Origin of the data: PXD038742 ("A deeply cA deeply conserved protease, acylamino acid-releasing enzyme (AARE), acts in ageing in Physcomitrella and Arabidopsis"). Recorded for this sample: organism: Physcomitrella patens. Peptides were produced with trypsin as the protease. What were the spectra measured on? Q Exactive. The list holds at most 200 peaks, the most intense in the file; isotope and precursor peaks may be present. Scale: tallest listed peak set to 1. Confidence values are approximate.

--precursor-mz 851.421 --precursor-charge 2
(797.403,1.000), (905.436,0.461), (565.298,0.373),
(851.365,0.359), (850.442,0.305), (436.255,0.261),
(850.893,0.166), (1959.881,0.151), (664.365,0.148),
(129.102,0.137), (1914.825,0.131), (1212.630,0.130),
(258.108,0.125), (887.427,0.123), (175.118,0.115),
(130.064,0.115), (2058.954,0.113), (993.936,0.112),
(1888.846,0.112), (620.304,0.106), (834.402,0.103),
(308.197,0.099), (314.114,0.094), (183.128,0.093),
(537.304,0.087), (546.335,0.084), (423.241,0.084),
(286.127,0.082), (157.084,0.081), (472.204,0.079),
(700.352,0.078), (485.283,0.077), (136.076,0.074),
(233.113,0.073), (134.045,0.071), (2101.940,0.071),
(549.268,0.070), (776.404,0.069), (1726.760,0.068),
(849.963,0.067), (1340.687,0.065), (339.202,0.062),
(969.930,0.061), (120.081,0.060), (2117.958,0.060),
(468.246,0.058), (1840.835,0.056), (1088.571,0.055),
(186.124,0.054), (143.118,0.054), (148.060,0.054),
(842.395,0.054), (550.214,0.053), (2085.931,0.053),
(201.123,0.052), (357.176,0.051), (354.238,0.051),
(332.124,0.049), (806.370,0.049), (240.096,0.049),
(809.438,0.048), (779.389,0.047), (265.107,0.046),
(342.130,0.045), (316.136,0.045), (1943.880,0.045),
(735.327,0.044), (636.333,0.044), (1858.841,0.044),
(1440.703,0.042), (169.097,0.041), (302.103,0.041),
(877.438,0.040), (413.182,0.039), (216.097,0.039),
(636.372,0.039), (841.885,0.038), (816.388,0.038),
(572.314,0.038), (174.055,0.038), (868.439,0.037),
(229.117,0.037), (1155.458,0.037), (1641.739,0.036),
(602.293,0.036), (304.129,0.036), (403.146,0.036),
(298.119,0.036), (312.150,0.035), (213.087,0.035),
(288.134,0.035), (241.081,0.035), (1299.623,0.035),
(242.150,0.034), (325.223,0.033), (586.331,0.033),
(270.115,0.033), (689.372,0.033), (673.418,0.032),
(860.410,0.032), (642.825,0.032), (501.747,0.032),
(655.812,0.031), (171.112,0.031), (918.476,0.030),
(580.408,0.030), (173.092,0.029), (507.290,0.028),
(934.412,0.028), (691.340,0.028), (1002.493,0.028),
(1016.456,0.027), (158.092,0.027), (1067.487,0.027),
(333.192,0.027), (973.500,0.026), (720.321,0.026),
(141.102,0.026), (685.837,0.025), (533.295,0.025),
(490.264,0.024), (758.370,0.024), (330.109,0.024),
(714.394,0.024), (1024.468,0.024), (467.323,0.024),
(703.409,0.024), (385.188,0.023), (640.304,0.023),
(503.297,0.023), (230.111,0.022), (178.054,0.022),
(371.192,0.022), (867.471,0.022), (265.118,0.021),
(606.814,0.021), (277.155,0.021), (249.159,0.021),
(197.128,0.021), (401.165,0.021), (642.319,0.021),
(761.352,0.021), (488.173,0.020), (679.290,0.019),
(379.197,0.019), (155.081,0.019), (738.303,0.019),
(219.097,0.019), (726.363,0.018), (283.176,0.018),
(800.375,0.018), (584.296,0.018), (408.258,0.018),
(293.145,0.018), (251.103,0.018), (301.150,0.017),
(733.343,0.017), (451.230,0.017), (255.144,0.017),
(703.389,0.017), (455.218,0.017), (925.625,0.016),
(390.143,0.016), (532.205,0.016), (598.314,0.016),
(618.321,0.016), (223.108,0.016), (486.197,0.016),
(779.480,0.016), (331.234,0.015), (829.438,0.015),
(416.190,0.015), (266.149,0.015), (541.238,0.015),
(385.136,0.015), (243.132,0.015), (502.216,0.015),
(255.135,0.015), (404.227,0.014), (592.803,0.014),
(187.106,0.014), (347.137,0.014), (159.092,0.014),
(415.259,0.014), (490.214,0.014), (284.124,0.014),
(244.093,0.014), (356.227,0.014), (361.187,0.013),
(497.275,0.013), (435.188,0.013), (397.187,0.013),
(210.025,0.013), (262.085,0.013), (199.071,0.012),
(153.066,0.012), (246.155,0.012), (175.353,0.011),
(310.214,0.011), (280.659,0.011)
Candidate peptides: {"GKFTDADVAPPLQEVD": 0.99}
PTMs: none | Formula: C75H116N18O27 | Theoretical neutral mass: 1700.8257 Da | Explained intensity: 38% | Bonds covered: 12 of 15 | Protein: KOW domain-containing protein (LOC112291008, A0A2K1JJ93)
Peak annotations:
120.081	F immonium
134.045	y1
169.097	b2-NH3
186.124	b2
233.113	y2
266.149	internal APP
308.197	internal PPL
333.192	b3
339.202	internal PLQ
357.176	internal QEV
371.192	internal LQE
401.165	internal DADV
403.146	internal TDAD
435.188	internal FTDA
436.255	internal PPLQ
468.246	internal PLQE
472.204	y4-H2O
490.214	y4
501.747	b10++
549.268	b5
565.298	internal PPLQE
602.293	b6-H2O
606.814	b12++
620.304	b6
664.365	internal PPLQEV
700.352	y6
726.363	b14-H2O++
735.327	b7
779.389	y7-H2O
797.403	y7
816.388	b8-H2O
834.402	b8
868.439	y8
877.438	a9
887.427	b9-H2O
905.436	b9
1002.493	b10
1212.630	b12
1340.687	b13